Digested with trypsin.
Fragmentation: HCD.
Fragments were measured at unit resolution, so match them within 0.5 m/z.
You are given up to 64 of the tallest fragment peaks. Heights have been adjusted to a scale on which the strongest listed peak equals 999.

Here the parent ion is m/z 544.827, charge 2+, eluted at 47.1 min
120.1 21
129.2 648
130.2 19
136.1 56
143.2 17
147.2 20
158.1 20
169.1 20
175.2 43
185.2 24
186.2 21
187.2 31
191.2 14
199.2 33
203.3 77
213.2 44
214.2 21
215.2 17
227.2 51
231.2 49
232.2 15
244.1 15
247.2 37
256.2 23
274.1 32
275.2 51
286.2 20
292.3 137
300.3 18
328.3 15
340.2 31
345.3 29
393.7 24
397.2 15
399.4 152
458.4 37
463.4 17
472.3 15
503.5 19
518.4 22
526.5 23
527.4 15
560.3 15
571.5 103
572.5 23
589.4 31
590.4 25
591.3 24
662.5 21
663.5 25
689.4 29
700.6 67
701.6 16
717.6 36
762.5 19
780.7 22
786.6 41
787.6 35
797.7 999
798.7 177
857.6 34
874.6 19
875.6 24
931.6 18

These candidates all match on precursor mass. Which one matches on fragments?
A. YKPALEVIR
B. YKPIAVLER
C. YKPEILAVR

The answer is C, YKPEILAVR.

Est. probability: 0.99
Matched peaks: 175.2 -> y1, 256.2 -> y2-18, 275.2 -> b2-17, 292.3 -> b2, 345.3 -> y3, 399.4 -> y7^2, 458.4 -> y4, 518.4 -> b4, 571.5 -> y5, 572.5 -> y5 iso1, 700.6 -> y6, 701.6 -> y6 iso1, 797.7 -> y7, 798.7 -> y7 iso1